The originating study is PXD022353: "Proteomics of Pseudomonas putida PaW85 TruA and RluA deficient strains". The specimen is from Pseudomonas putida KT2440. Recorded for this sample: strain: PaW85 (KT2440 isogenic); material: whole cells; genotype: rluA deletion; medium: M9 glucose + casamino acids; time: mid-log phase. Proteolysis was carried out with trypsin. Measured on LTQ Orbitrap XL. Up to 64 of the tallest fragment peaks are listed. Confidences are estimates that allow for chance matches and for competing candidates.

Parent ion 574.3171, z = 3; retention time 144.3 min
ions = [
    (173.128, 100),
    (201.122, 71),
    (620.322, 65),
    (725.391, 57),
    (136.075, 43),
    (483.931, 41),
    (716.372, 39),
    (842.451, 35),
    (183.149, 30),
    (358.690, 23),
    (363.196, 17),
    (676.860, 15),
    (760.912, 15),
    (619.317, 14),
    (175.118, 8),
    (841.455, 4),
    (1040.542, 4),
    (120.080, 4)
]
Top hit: SLAPIAQAQHELSISR
Conf.: good, 90%
Other candidates: none
Modified residues: none; Molecular formula: C74H125N23O24; Monoisotopic mass: 1719.9268 Da; Error: +1.6 ppm; Explained intensity: 65%; Bond coverage: 7 of 15; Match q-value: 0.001; Source protein: Activator of Hsp90 ATPase homologue 1/2-like C-terminal domain-containing protein (PP_4554, Q88EB2); Location: 2-17; Taxon: Pseudomonas putida; Stretches of unproven order: S1-L2, A6-Q7, A8-Q9, H10-S15
Fragment ions: 173.13 (a(2)), 175.12 (y(1)), 201.12 (b(2)), 483.93 (y(13)³⁺), 620.32 (y(11)²⁺), 676.86 (y(12)²⁺), 725.39 (y(13)²⁺), 760.91 (y(14)²⁺), 841.46 (y(7)), 1040.54 (y(9))